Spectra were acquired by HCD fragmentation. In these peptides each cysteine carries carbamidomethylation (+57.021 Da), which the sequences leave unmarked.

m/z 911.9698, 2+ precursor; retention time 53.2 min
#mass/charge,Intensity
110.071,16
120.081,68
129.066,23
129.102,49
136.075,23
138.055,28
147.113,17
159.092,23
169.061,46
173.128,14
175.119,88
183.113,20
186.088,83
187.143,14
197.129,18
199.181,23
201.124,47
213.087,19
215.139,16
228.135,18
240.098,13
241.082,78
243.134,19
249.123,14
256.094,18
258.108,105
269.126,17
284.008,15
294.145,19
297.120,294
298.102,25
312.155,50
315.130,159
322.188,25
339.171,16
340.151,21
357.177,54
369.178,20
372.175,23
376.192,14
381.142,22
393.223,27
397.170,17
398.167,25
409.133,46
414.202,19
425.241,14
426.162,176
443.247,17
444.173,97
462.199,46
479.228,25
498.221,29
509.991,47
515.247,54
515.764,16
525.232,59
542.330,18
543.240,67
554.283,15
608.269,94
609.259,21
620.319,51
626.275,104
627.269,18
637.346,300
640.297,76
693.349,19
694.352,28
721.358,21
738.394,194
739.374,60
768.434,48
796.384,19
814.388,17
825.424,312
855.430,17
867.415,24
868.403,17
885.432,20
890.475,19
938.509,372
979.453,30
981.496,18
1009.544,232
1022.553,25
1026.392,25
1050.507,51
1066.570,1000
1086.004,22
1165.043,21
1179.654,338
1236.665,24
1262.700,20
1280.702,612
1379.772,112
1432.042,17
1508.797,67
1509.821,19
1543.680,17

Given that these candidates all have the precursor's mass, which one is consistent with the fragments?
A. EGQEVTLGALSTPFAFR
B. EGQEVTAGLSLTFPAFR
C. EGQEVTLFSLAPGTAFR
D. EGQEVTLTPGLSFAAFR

The answer is A. Matched b and y ions: 17 for A, 14 for B, 11 for C and 11 for D.

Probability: 0.99
Peak labels: 175.119 (y1) | 322.188 (y2) | 393.223 (y3) | 637.346 (y5) | 738.394 (y6) | 825.424 (y7) | 938.509 (y8) | 1009.544 (y9) | 1066.570 (y10) | 1179.654 (y11) | 1280.702 (y12) | 1379.772 (y13) | 315.130 (b3) | 444.173 (b4) | 543.240 (b5) | 814.388 (b8) | 885.432 (b9) | 620.319 (y5-17) | 1262.700 (y12-18) | 169.061 (b2-18) | 297.120 (b3-18) | 298.102 (b3-17) | 426.162 (b4-18) | 525.232 (b5-18) | 626.275 (b6-18) | 796.384 (b8-18) | 867.415 (b9-18) | 868.403 (b9-17) | 981.496 (b10-17) | 515.247 (a5) | 129.066 (internal GA) | 173.128 (internal VT-28) | 183.113 (internal VT-18) | 186.088 (internal GQ) | 187.143 (internal TL-28) | 197.129 (internal TL-18) | 201.124 (internal VT) | 215.139 (internal TL) | 240.098 (internal QE-18) | 258.108 (internal QE) | 357.177 (internal QEV) | 443.247 (internal EVTL) | 120.081 (imm. F)